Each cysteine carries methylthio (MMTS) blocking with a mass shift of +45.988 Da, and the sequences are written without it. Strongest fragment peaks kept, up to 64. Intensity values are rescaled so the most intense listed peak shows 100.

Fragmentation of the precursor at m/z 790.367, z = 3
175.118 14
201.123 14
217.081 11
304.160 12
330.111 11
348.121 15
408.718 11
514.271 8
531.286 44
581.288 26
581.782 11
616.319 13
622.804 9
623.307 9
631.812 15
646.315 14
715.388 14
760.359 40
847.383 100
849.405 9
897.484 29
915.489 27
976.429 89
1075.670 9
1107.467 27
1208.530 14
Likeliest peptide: EVLHHVTVMDTMESNDNLER (0.99)
Formula: C97H157N29O36S2
Calculated mass: 2368.0787 Da
Matched intensity: 94%
Bond coverage: 13 of 19
From protein: AP-1 complex subunit sigma-1 (APS1, P35181)
Location: 134-153
Measured neutral mass: 2368.079 Da
Fragment matches:
175.118 14 y1
201.123 14 a2
217.081 11 internal-DT
304.160 12 y2
330.111 11 internal-MDT-H2O
348.121 15 internal-MDT
408.718 11 b7^2
514.271 8 ?
531.286 44 y4
581.288 26 b10^2
581.782 11 ?
616.319 13 b5
622.804 9 b11-H2O^2
623.307 9 b11-H2O^2+i
631.812 15 b11^2
646.315 14 y5
715.388 14 b6
760.359 40 y6
847.383 100 y7
849.405 9 ?
897.484 29 b8-H2O
915.489 27 b8
976.429 89 y8
1075.670 9 ?
1107.467 27 y9
1208.530 14 y10

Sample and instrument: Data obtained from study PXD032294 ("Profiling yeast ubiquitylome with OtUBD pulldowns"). Origin (species): Saccharomyces cerevisiae. Conditions of this sample: material: whole cell lysate, affinity pulldown eluate; medium: YPD; time: mid-exponential phase. Protease for the digest: trypsin. Note that the instrument was Q Exactive.